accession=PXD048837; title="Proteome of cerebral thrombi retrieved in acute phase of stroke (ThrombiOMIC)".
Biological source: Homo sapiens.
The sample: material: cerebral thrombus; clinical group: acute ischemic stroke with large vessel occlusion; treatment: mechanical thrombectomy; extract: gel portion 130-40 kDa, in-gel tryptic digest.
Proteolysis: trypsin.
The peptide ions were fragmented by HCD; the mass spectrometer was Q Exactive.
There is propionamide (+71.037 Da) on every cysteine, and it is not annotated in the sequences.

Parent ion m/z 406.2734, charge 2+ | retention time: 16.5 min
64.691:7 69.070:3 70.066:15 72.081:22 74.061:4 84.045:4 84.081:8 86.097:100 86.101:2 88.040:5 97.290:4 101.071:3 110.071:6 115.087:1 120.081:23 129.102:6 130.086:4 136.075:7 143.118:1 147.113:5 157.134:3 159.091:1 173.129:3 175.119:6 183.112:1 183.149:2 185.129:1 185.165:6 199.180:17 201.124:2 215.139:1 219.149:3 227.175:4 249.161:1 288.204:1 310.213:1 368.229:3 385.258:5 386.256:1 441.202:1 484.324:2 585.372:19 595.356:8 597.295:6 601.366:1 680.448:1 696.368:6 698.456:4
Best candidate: ILTVPLR
P(correct): 0.99
Modifications: none; Monoisotopic mass: 810.5327 Da; Precursor mass error: -0.6 ppm; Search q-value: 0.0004; Observed mass: 810.532 Da; Cleavage: one end was not made by the enzyme; Order taken from the database: none
Marked peaks:
70.066  immonium P
72.081  immonium V
74.061  immonium T
86.097  immonium L/I
173.129  internal TV-CO
175.119  y1
183.112  internal TV-H2O
199.180  a2
201.124  internal TV
215.139  internal LT
227.175  b2
288.204  y2
310.213  b3-H2O
368.229  y3-NH3
385.258  y3
484.324  y4
585.372  y5
680.448  y6-H2O
698.456  y6